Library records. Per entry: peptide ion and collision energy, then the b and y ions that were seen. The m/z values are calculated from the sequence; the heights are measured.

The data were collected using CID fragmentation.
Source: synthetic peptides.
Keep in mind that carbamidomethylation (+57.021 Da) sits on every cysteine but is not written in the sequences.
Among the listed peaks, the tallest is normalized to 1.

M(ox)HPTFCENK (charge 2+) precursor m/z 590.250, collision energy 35
242.10/0.01 = b4++
261.16/0.05 = y2
275.62/0.01 = y4++
285.10/0.24 = b2
315.64/0.01 = b5++
382.15/0.01 = b3
390.20/0.01 = y3
395.65/0.01 = b6++
448.20/0.01 = y7++
460.18/0.01 = b7++
483.20/0.01 = b4
516.73/0.02 = y8++
517.20/0.02 = b8++
550.23/0.05 = y4
630.27/0.02 = b5
697.30/0.03 = y5
790.30/0.02 = b6
798.35/0.03 = y6
895.40/1.00 = y7
919.34/0.08 = b7
1032.46/0.01 = y8
1033.39/0.03 = b8

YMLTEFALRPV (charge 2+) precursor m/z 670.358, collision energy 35
215.14/0.23 = y2
278.18/0.01 = y5++
295.11/0.03 = b2
371.24/0.12 = y3
408.20/0.01 = b3
416.24/0.01 = y7++
484.32/0.06 = y4
509.24/0.01 = b4
523.31/0.01 = y9++
555.36/0.06 = y5
563.29/0.41 = b9++
611.82/0.10 = b10++
638.29/0.07 = b5
702.43/0.08 = y6
785.35/0.03 = b6
831.47/0.05 = y7
856.39/0.04 = b7
932.52/0.05 = y8
969.48/0.09 = b8
1045.60/0.05 = y9
1125.58/1.00 = b9
1176.64/0.01 = y10

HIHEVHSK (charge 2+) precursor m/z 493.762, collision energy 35
147.11/0.01 = y1
234.14/0.09 = y2
251.15/0.48 = b2
300.16/0.01 = y5++
308.66/0.02 = b5++
368.69/0.07 = y6++
371.20/0.07 = y3
377.19/0.04 = b6++
388.21/0.02 = b3
420.71/0.14 = b7++
425.23/0.16 = y7++
470.27/0.22 = y4
517.25/0.09 = b4
599.31/0.16 = y5
616.32/0.07 = b5
736.37/1.00 = y6
753.38/0.11 = b6
840.41/0.06 = b7
849.46/0.08 = y7

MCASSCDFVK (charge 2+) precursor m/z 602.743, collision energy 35
246.18/0.02 = y2
292.08/0.29 = b2
363.12/0.12 = b3
378.17/0.01 = y6++
393.25/0.04 = y3
421.69/0.01 = y7++
450.15/0.04 = b4
457.21/0.02 = y8++
508.28/0.03 = y4
537.18/0.20 = b5
537.22/0.20 = y9++
668.31/0.07 = y5
697.21/0.01 = b6
755.34/0.16 = y6
812.24/0.03 = b7
842.37/0.47 = y7
913.41/1.00 = y8
959.31/0.02 = b8
1058.37/0.05 = b9
1073.44/0.10 = y9

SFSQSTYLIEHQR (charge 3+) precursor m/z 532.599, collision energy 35
152.09/0.01 = y2++
175.12/0.01 = y1
220.62/0.01 = y3++
235.11/0.09 = b2
285.14/0.01 = y4++
303.18/0.01 = y2
322.14/0.01 = b3
341.69/0.01 = y5++
398.23/0.01 = y6++
440.24/0.01 = y3
450.20/0.01 = b4
479.76/0.01 = y7++
537.23/0.01 = b5
569.28/0.01 = y4
573.80/0.07 = y9++
637.83/0.07 = y10++
638.28/0.07 = b6
647.31/0.01 = b11++
681.34/1.00 = y11++
711.34/0.01 = b12++
754.88/0.01 = y12++
795.45/0.01 = y6
801.34/0.01 = b7
914.43/0.01 = b8
958.51/0.01 = y7
1027.51/0.01 = b9
1059.56/0.01 = y8
1146.59/0.01 = y9

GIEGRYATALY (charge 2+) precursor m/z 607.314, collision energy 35
171.11/0.01 = b2
182.08/0.03 = y1
257.14/0.01 = b5++
295.17/0.13 = y2
300.16/0.01 = b3
357.18/0.01 = b4
366.20/0.03 = y3
424.72/0.01 = b8++
429.23/0.01 = y7++
460.24/0.33 = b9++
467.25/0.07 = y4
513.28/0.03 = b5
516.78/1.00 = b10++
522.26/0.04 = y9++
538.29/0.01 = y5
676.34/0.02 = b6
701.35/0.01 = y6
747.38/0.13 = b7
848.43/0.11 = b8
857.45/0.01 = y7
914.47/0.03 = y8
919.46/0.41 = b9
1032.55/0.17 = b10
1043.52/0.02 = y9

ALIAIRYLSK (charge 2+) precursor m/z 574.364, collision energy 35
185.13/0.11 = b2
234.14/0.15 = y2
298.21/0.13 = b3
319.72/0.01 = b6++
347.23/0.03 = y3
369.25/0.11 = b4
390.24/0.02 = y6++
401.25/0.01 = b7++
425.76/0.17 = y7++
457.79/0.01 = b8++
482.30/1.00 = y8++
482.33/1.00 = b5
501.31/0.01 = b9++
510.29/0.10 = y4
538.84/0.17 = y9++
638.43/0.11 = b6
666.39/0.22 = y5
779.48/0.32 = y6
801.50/0.10 = b7
850.51/0.66 = y7
914.58/0.56 = b8
963.60/0.32 = y8
1001.61/0.31 = b9
1076.68/0.01 = y9

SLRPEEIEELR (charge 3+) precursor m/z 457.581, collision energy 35
175.12/0.09 = y1
179.12/0.01 = b3++
201.12/0.08 = b2
209.13/0.01 = y3++
273.65/0.07 = y4++
288.20/0.13 = y2
292.16/0.02 = b5++
330.19/0.34 = y5++
356.68/0.36 = b6++
357.22/0.36 = b3
394.71/0.02 = y6++
413.23/1.00 = b7++
417.25/0.38 = y3
477.75/0.30 = b8++
507.76/0.08 = y8++
542.27/0.09 = b9++
546.29/0.97 = y4
583.32/0.06 = b5
585.81/0.37 = y9++
598.81/0.03 = b10++
642.35/0.02 = y10++
659.37/0.14 = y5
712.36/0.49 = b6
788.41/0.01 = y6
825.45/0.12 = b7
954.49/0.01 = b8
1083.53/0.01 = b9

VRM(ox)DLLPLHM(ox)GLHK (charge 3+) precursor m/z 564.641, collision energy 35
199.13/0.05 = y3++
202.11/0.01 = b3++
256.18/0.02 = b2
284.17/0.06 = y2
301.16/0.05 = y5++
316.17/0.08 = b5++
369.69/0.18 = y6++
372.71/0.17 = b6++
397.26/0.04 = y3
403.21/0.03 = b3
421.23/0.27 = b7++
426.23/0.04 = y7++
454.28/0.17 = y4
474.76/0.71 = y8++
518.24/0.45 = b4
531.30/0.19 = y9++
546.31/0.87 = b9++
587.84/0.32 = y10++
601.31/0.17 = y5
619.82/0.20 = b10++
631.32/0.28 = b5
645.36/0.08 = y11++
648.33/0.12 = b11++
704.88/0.19 = b12++
718.87/0.07 = y12++
738.37/0.27 = y6
744.41/0.78 = b6
773.41/1.00 = b13++
796.92/0.03 = y13++
841.46/0.04 = b7
851.46/0.09 = y7
948.51/0.30 = y8
954.54/0.21 = b8
1061.59/0.01 = y9
1091.60/0.01 = b9
1174.68/0.01 = y10
1238.64/0.02 = b10
1408.74/0.01 = b12

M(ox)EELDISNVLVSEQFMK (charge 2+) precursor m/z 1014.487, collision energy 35
406.13/0.11 = b3
425.22/0.07 = y3
491.26/0.05 = y8++
519.21/0.08 = b4
553.28/0.07 = y4
634.24/0.19 = b5
641.33/0.05 = y11++
682.32/0.15 = y5
747.32/0.23 = b6
755.38/0.11 = y13++
769.35/0.86 = y6
834.35/0.10 = b7
868.42/0.49 = y7
876.45/0.11 = y15++
940.97/0.23 = y16++
981.51/1.00 = y8
1047.47/0.26 = b9
1080.58/0.12 = y9
1160.55/0.21 = b10
1194.62/0.17 = y10
1259.62/0.38 = b11
1281.65/0.70 = y11
1346.65/0.07 = b12
1394.73/0.18 = y12
1475.69/0.04 = b13
1509.76/0.18 = y13
1603.75/0.05 = b14
1622.85/0.05 = y14
1750.82/0.04 = b15
1751.89/0.05 = y15
1880.93/0.01 = y16
1881.86/0.05 = b16

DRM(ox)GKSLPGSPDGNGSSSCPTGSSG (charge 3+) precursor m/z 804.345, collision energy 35
250.10/0.01 = y3
272.14/0.02 = b2
302.65/0.01 = b5++
307.12/0.03 = y4
346.16/0.01 = b6++
402.71/0.14 = b7++
408.17/0.01 = y5
419.17/0.01 = b3
451.23/0.04 = b8++
476.19/0.38 = b4
505.23/0.35 = y6
523.26/0.22 = b10++
604.29/0.06 = b5
629.30/0.17 = b12++
657.81/0.09 = b13++
665.26/0.14 = y7
691.32/0.05 = b6
714.83/0.13 = b14++
743.34/0.08 = b15++
752.29/0.10 = y8
830.37/0.06 = b17++
839.32/0.04 = y9
873.89/0.22 = b18++
901.46/0.02 = b8
926.35/0.02 = y10
953.90/1.00 = b19++
958.48/0.03 = b9
968.42/0.02 = y21++
983.37/0.05 = y11
1002.43/0.03 = b20++
1052.95/0.42 = b21++
1070.45/0.03 = y23++
1081.47/0.36 = b22++
1097.42/0.02 = y12
1124.98/0.37 = b23++
1142.56/0.01 = b11
1148.50/0.02 = y24++
1154.44/0.05 = y13
1168.50/0.01 = b24++
1257.59/0.02 = b12
1314.61/0.01 = b13
1366.52/0.09 = y15
1453.55/0.01 = y16
1510.57/0.01 = y17
1572.71/0.01 = b16
1607.62/0.06 = y18

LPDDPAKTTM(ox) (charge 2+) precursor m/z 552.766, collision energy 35
166.05/0.04 = y1
211.14/0.03 = b2
267.10/0.03 = y2
284.14/0.01 = y5++
326.17/0.04 = b3
332.67/0.06 = y6++
368.15/0.03 = y3
369.20/0.01 = b7++
390.18/0.01 = y7++
419.72/0.01 = b8++
441.20/0.39 = b4
447.70/0.01 = y8++
470.24/0.02 = b9++
496.22/1.00 = y9++
496.24/1.00 = y4
538.25/0.01 = b5
567.28/0.02 = y5
609.29/0.02 = b6
664.33/0.53 = y6
737.38/0.05 = b7
779.36/0.09 = y7
838.43/0.02 = b8
894.39/0.14 = y8
939.48/0.09 = b9
991.44/0.03 = y9